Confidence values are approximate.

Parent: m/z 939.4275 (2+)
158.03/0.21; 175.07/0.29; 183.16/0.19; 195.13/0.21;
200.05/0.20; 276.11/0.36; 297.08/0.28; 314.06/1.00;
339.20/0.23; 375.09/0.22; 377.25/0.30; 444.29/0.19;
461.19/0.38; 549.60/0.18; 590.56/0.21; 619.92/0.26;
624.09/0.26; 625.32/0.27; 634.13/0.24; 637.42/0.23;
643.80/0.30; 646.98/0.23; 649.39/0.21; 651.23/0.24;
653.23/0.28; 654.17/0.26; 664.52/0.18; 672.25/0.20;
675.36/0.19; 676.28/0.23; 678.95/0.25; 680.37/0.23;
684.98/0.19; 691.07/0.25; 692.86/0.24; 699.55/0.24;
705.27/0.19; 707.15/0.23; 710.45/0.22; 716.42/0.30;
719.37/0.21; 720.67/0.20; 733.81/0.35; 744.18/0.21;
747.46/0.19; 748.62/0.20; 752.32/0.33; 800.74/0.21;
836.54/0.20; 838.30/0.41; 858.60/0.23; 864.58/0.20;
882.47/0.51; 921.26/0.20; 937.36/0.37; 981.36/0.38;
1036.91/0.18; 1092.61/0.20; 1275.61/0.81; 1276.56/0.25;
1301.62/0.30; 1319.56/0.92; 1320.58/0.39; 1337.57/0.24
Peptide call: NAQM[Oxidation]PLQVS[Phospho]TSFTTTR [45%]; or NAQM[Oxidation]PLQVSTS[Phospho]FTTTR [35%]; or NAQM[Oxidation]PLQVST[Phospho]SFTTTR [10%]
The fragments leave the site open.
Protein match: Protein REVEILLE 8 (RVE8, Q8RWU3); Residues: 120-135; Observed mass: 1876.840 Da
Fragment ions under the best match: 175.07 is y1; 276.11 is y2; 377.25 is y3; 625.32 is y5; 1320.58 is y11; 314.06 is b3; 461.19 is b4; 981.36 is y9-H3PO4; 1319.56 is y12-H3PO4; 733.81 is y13-H3PO4 2+; 297.08 is b3-NH3; 653.23 is b6-H2O; 158.03 is a2 or y1-NH3; 882.47 is y15 2+ or y8-H3PO4

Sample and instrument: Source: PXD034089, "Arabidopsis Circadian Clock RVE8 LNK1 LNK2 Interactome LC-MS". The biological source of the sample is Arabidopsis thaliana. Affinity purification-mass spectrometry was used to find time-of-day-specific protein interactors of the Arabidopsis circadian clock proteins RVE8, LNK1 and LNK2. HFC-tagged baits were purified from 10-day-old seedlings harvested at ZT5 and ZT9 under 12 h light:12 h dark cycles. YFP-COR27 and GFP-COR28 were also purified at ZT9. Recorded for this sample: material: seedlings; medium: half-strength Murashige and Skoog agar with 1% sucrose; setting: 12 h light:12 h dark, 22 °C; treatment: RVE8-HFC bait; genotype: RVE8p::RVE8-HFC in rve8-1 mutant; time: ZT9. The spectra were recorded on Orbitrap Fusion Lumos. Fragment m/z values are accurate only to about 0.5.